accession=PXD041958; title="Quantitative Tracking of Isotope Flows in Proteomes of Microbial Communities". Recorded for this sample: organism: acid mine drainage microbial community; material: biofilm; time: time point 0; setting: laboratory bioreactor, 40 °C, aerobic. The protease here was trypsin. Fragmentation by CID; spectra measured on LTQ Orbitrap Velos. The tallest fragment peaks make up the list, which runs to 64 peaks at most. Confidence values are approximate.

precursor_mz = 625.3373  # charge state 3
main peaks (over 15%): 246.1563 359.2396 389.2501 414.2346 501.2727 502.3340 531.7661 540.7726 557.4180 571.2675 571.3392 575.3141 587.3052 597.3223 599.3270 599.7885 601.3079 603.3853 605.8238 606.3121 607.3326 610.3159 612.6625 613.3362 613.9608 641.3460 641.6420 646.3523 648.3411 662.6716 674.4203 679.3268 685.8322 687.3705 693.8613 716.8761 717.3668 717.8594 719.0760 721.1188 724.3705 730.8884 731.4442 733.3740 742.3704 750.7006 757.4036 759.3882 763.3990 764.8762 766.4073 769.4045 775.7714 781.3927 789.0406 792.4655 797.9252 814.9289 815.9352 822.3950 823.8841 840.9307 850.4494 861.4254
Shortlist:
- GSVVASWLLDLSASELAR (high)
Modifications: none | Theoretical neutral mass: 1872.9945 Da | Matched intensity: 18% | Backbone bonds with an ion: 9 of 17 | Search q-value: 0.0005 | Residues whose order the peaks leave open: G1-V3, W7-L11, S14-E15, A17-R18
Assigned peaks: 246.1563: y2; 359.2396: y3; 414.2346: b5; 501.2727: b6; 575.3141: y5; 646.3523: y6; 687.3705: y12++; 730.8884: y13++; 733.3740: y7; 757.4036: y14-H2O++; 766.4073: y14++; 815.9352: y15++